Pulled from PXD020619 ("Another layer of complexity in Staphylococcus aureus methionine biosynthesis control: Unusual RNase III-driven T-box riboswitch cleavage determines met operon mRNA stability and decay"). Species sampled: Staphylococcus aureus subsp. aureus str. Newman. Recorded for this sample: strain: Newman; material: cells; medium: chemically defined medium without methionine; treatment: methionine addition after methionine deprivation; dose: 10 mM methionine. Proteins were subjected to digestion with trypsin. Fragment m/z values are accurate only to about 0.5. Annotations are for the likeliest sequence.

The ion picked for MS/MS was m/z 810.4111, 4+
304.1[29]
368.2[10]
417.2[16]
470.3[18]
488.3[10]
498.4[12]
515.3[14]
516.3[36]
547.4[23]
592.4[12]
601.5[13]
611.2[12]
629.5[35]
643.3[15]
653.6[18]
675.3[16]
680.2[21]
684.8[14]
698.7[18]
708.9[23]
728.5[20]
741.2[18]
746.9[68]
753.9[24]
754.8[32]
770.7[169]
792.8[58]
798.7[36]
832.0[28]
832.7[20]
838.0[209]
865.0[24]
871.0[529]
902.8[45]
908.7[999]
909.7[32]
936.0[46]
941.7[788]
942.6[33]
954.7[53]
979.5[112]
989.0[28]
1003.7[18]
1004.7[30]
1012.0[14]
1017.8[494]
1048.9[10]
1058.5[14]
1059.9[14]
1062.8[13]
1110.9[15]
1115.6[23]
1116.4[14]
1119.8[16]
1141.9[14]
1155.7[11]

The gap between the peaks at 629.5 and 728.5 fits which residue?
The gap amounts to 99.0; the matching residue is valine (V) at residue mass 99.1.

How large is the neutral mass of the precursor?
3237.615 Da, where the mass equals 4 times (m/z − 1.00728).

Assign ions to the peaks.
547.4 y4, 954.7 y16++, 708.9 y18+++, 746.9 y19+++, 770.7 y20+++, 838.0 y22+++, 871.0 y23+++, 941.7 y25+++, 1017.8 y27+++, 304.1 b3, 516.3 b5, 629.5 b6, 728.5 b7, 1115.6 b11, 908.7 y24+++ or b17++, 979.5 y8-NH3 or y26+++

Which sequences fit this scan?
GMDIVIVTTANTDEEARELLANFGMPFRK [high, 99%]

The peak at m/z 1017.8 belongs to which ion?
That's y27+++ at m/z 1017.8, in other words the last 27 residues (DIVIVTTANTDEEARELLANFGMPFRK), charge 3+.

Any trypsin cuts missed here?
Yes, 2: after R17 and R28.